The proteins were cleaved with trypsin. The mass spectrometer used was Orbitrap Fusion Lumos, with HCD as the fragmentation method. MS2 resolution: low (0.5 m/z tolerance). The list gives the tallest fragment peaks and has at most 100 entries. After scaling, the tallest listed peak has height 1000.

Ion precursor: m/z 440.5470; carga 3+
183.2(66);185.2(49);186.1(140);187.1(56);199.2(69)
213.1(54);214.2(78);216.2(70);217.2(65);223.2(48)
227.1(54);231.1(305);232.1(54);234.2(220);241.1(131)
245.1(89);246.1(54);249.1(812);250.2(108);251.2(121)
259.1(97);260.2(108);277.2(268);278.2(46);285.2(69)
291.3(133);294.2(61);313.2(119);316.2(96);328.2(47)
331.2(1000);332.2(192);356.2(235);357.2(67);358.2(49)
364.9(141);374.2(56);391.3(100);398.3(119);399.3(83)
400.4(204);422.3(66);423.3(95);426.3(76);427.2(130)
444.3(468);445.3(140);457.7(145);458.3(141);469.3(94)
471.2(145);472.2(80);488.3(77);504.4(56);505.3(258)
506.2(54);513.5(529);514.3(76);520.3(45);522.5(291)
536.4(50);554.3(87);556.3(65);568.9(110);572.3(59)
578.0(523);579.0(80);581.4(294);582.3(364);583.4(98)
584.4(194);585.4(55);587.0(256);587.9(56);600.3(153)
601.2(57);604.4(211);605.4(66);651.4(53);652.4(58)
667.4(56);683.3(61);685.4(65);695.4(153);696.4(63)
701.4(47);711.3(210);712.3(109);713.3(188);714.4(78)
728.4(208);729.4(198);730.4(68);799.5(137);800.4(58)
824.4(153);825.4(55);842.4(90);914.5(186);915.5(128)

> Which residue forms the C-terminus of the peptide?
Lysine, written K.

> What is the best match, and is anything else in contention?
FEEDAFHLPSK
How sure: high, 99%

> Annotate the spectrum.
y2+ +SK = 234.2, y3+ +P = 331.2, y4+ +L = 444.3, y5+ +H = 581.4, y5++ = 291.3, y6+ +F = 728.4, y6++ = 364.9, y7+ +A = 799.5, y7++ = 400.4, y8+ +D = 914.5, y8++ = 457.7, y9++ +E = 522.5, y10++ +E = 587.0, b2+ +FE = 277.2, y2-H2O+ = 216.2, y3-H2O+ = 313.2, y4-H2O+ = 426.3, y9-H2O++ = 513.5, b2-H2O+ = 259.1, a2+ = 249.1, y4+ iso1 = 445.3, y7+ iso1 = 800.4, y8+ iso1 = 915.5

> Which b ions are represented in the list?
b2.

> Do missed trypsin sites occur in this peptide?
Missed sites: 0.

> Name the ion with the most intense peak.
m/z: 331.2 | Ion: y3+ | Description: the last 3 residues (PSK), charge 1+